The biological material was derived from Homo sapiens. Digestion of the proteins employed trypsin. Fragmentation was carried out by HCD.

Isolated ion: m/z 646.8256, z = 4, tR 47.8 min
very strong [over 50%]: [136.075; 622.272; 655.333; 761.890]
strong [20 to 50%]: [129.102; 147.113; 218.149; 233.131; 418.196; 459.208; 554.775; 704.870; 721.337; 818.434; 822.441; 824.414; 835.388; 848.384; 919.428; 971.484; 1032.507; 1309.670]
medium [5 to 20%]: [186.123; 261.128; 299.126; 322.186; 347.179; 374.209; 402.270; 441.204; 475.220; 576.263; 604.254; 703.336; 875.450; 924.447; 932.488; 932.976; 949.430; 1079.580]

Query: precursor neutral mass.
The value is 2583.273 Da, the product of (m/z − 1.00728) and 4.

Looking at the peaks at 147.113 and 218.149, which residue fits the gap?
Delta = 71.036; match: alanine (A) (residue mass 71.037).

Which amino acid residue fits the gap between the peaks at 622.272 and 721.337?
The spacing of 99.065 matches valine (V), whose residue mass is 99.068.

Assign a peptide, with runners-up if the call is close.
(+42.01)-HHAAYVNNLNVTEEKYQEALAK (prob. 99%)

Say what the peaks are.
m/z 129.102: y1-H2O
m/z 136.075: Y immonium
m/z 147.113: y1
m/z 218.149: y2
m/z 299.126: b2-H2O
m/z 402.270: y4
m/z 418.196: b7 2+
m/z 441.204: b4-H2O
m/z 459.208: b4
m/z 475.220: b8 2+
m/z 604.254: b5-H2O
m/z 622.272: b5
m/z 655.333: y11 2+
m/z 703.336: b6-H2O
m/z 704.870: y12 2+
m/z 721.337: b6
m/z 761.890: y13 2+
m/z 818.434: y14 2+
m/z 822.441: y7
m/z 835.388: b7
m/z 875.450: y15 2+
m/z 932.488: y16 2+
m/z 949.430: b8
m/z 1079.580: y9
m/z 1309.670: y11

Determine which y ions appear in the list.
y1, y2, y4, y7, y9, y11, y12, y13, y14, y15 and y16.

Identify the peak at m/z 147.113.
The ion observed at m/z 147.113 is y1. It represents the last residue (K), charge 1+.

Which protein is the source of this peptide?
Superoxide dismutase [Mn], mitochondrial (SOD2, P04179), residues 54 to 75.

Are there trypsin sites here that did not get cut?
Yes; the enzyme missed 1, after K15.